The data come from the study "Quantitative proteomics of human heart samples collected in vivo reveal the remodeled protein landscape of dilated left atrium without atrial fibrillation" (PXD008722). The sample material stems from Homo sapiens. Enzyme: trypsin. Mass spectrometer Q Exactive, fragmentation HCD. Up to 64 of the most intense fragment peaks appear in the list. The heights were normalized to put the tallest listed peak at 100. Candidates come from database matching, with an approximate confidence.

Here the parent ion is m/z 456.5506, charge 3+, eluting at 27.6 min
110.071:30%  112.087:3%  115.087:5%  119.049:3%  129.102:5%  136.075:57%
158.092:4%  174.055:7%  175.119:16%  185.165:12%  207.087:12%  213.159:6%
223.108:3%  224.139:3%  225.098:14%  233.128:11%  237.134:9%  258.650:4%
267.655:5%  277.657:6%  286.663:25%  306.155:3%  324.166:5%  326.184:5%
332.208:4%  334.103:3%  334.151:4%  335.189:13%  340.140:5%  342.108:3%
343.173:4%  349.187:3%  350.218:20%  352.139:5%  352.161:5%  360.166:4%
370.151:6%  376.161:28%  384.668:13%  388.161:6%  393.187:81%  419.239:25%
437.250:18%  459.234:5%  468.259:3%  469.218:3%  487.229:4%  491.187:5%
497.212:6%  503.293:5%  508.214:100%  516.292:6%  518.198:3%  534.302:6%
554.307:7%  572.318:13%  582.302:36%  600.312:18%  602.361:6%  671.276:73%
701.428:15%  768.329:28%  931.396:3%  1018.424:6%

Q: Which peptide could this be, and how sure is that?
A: LVHSYPYDW(diox)R
Certainty: 0.90

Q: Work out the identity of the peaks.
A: {"110.071": "immonium H", "112.087": "immonium R-NH3", "136.075": "immonium Y", "158.092": "y1-NH3", "175.119": "y1", "185.165": "a2", "207.087": "int(HS-H2O)", "213.159": "b2", "225.098": "int(HS)", "237.134": "int(VH)", "306.155": "int(VHS-H2O)", "324.166": "int(VHS)", "332.208": "b3-H2O", "334.103": "int(DW(diox))", "349.187": "b6++", "350.218": "b3", "370.151": "int(HSY-H2O)", "376.161": "y2-NH3", "384.668": "y5++", "388.161": "int(HSY)", "393.187": "y2", "419.239": "b4-H2O", "437.250": "b4", "487.229": "int(VHSY)", "491.187": "y3-NH3", "508.214": "y3", "572.318": "a5", "582.302": "b5-H2O", "600.312": "b5", "671.276": "y4", "768.329": "y5", "931.396": "y6", "1018.424": "y7"}

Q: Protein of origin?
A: Isoleucine--tRNA ligase, mitochondrial (IARS2, Q9NSE4), residues 459 to 468.

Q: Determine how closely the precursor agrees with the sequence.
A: The calculated value is m/z 456.5508, and the resulting error is -0.5 ppm.

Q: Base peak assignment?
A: Assignment for m/z 508.214: y3, i.e. the last 3 residues (DWR), charge 1+.